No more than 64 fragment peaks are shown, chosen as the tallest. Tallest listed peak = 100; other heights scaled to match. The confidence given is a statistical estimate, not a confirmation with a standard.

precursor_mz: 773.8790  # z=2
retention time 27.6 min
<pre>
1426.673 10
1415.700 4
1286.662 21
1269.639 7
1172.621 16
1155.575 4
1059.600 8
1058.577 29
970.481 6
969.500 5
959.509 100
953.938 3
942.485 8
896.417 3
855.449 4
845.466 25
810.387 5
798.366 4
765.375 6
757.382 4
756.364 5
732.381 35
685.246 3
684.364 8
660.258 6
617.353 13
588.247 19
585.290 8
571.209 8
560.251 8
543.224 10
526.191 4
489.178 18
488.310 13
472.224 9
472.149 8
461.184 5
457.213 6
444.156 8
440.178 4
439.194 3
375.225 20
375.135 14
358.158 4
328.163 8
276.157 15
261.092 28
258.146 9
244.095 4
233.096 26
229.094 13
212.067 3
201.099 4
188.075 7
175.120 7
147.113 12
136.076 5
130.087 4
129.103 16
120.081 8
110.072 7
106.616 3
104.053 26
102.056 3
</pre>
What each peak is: [(147.113, "y1"), (276.157, "y2"), (375.225, "y3"), (488.310, "y4"), (617.353, "y5"), (732.381, "y6"), (845.466, "y7"), (959.509, "y8"), (1058.577, "y9"), (1172.621, "y10"), (1286.662, "y11"), (1415.700, "y12"), (261.092, "b2"), (375.135, "b3"), (489.178, "b4"), (588.247, "b5"), (129.103, "y1-H2O"), (130.087, "y1-NH3"), (258.146, "y2-H2O"), (942.485, "y8-NH3"), (1269.639, "y11-NH3"), (472.149, "b4-NH3"), (233.096, "a2"), (461.184, "a4"), (560.251, "a5"), (201.099, "int NN-CO"), (229.094, "int NN"), (244.095, "int EN"), (328.163, "int NNV"), (102.056, "immonium E"), (104.053, "immonium M")]
Sequences that fit:
- MENNVNIDEIVEK | 0.99
PTMs: none; Elemental formula: C64H107N17O25S; Calculated mass: 1545.7345 Da; Mass error: +5.8 ppm; Share of listed intensity explained: 74%; Backbone bonds with an ion: 12 of 12; Organism: Methanococcus maripaludis; Measured neutral mass: 1545.743 Da

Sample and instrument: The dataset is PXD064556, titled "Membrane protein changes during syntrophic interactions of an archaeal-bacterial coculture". Species listed for the study: Nitratidesulfovibrio vulgaris str. Hildenborough and Methanococcus maripaludis S2. Sample conditions: material: whole cells; medium: CCMA medium, anaerobic, 37 °C; time: stationary phase. Protease: trypsin. Which instrument and fragmentation? Orbitrap Exploris 480 and HCD.